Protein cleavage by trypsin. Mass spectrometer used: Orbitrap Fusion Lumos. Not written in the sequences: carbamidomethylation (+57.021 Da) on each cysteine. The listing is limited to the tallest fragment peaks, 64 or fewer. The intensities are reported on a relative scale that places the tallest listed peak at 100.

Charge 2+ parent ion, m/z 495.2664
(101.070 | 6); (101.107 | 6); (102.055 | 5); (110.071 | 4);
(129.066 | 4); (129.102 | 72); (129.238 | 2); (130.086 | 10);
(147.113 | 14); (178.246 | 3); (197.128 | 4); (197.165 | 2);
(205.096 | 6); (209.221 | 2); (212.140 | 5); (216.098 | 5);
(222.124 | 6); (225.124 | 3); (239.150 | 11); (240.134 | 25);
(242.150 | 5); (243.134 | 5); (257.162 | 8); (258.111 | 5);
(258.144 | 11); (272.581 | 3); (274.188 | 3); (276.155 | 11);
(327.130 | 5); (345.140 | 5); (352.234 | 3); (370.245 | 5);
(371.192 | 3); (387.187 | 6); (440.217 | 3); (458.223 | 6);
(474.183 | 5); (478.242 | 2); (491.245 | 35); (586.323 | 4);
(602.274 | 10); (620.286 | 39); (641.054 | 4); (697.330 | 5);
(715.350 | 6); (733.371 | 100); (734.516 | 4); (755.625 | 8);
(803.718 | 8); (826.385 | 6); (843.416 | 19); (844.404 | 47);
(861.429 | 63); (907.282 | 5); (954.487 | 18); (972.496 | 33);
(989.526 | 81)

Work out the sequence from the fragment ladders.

The uncharged mass of the precursor at m/z 495.2664 (2+) is 988.518 Da.

In the y series, reading runs from the C-terminus and begins at water plus a proton (19.018):
y1 147.113: +128.095 = K
y2 276.155: +129.042 = E
y4 491.245: +215.090 = a gap that may be N + T, or Q + S (this step gives no order)
y5 620.286: +129.041 = E
y6 733.371: +113.085 = L/I
y7 861.429: +128.058 = Q
Gap between the last y ion and the whole peptide (MH+): 128.10 = K

b ladder, starting at 1.007 for a proton, read from the N-terminus:
b2 257.162: +256.155 = a gap that may be K + Q (this step gives no order)
b3 370.245: +113.083 = L/I
b5 586.323: +216.078 = a gap that may be D + T, or E + S (this step gives no order)
b7 843.416: +257.093 = a gap that may be C(+57.02) + P, or E + Q (this step gives no order)
Spacing between the final b ion and MH+ minus water: 128.10 = K

Between the cleavages of b 586.323 and y 491.245, by the precursor mass: 87.04 = S
Between the cleavages of b 586.323 and y 276.155, by the precursor mass: 128.05 = Q

It matches KQIESQEK, which is 988.519 Da by calculation. These steps cannot tell L from I.

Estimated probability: 0.99
Peak identities:
101.070 → immonium Q
101.107 → a(1)+
102.055 → immonium E
129.102 → y(1)-H2O+
130.086 → y(1)-NH3+
147.113 → y(1)+
216.098 → internal-SQ
225.124 → internal-IE-H2O
239.150 → b(2)-H2O+
240.134 → b(2)-NH3+
242.150 → internal-QI
243.134 → internal-IE
257.162 → b(2)+
258.144 → y(2)-H2O+
276.155 → y(2)+
327.130 → internal-ESQ-H2O
345.140 → internal-ESQ
352.234 → b(3)-H2O+
370.245 → b(3)+
371.192 → internal-QIE
387.187 → y(3)-NH3+
458.223 → internal-QIES
474.183 → internal-ESQE
491.245 → y(4)+
586.323 → b(5)+
602.274 → y(5)-H2O+
620.286 → y(5)+
733.371 → y(6)+
826.385 → b(7)-NH3+
843.416 → b(7)+
844.404 → y(7)-NH3+
861.429 → y(7)+
989.526 → precursor+